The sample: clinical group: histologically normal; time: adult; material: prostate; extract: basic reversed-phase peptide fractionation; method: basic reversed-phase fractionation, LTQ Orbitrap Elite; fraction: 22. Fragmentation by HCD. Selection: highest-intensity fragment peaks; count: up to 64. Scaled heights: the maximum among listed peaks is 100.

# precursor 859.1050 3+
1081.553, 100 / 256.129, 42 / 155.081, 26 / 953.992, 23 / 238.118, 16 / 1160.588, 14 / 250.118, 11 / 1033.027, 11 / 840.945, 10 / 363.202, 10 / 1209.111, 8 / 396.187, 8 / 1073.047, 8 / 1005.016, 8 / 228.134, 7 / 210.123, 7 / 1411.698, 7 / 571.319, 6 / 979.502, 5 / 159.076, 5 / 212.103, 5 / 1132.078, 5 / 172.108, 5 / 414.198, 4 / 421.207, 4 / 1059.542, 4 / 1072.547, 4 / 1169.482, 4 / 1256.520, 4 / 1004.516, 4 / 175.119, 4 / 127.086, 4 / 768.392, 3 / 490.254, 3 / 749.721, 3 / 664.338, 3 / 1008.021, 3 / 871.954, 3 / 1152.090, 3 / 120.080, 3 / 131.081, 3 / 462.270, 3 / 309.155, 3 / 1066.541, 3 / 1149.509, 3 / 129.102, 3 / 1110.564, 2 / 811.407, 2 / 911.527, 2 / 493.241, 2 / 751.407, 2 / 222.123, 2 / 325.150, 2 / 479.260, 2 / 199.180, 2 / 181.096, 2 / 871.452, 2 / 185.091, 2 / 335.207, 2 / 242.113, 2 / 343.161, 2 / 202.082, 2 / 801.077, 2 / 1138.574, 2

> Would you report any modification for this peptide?
No, none.

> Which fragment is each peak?
immonium F = 120.080 | int(PG-CO) = 127.086 | a2 = 131.081 | int(PG) = 155.081 | b2 = 159.076 | int(SP) = 185.091 | a3 = 228.134 | b3-H2O = 238.118 | int(SPG) = 242.113 | b3 = 256.129 | int(SPGT) = 343.161 | b5-H2O = 396.187 | b5 = 414.198 | y4 = 421.207 | y9++ = 490.254 | b6-H2O = 493.241 | y6 = 664.338 | y7 = 811.407 | y15++ = 840.945 | y17++ = 953.992 | y9 = 979.502 | y18++ = 1004.516 | y18++ isotope = 1005.016 | y19++ = 1033.027 | y20-H2O++ = 1072.547 | y20-NH3++ = 1073.047 | y20++ = 1081.553 | y21++ = 1132.078 | y22++ = 1160.588 | y23++ = 1209.111 | y13 = 1411.698

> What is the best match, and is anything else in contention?
* ASPGTPGTPELRPTFSPAFSRPSAF: 99%

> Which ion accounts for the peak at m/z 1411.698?
The ion at m/z 1411.698 is y13, corresponding to the last 13 residues (PTFSPAFSRPSAF), charge 1+.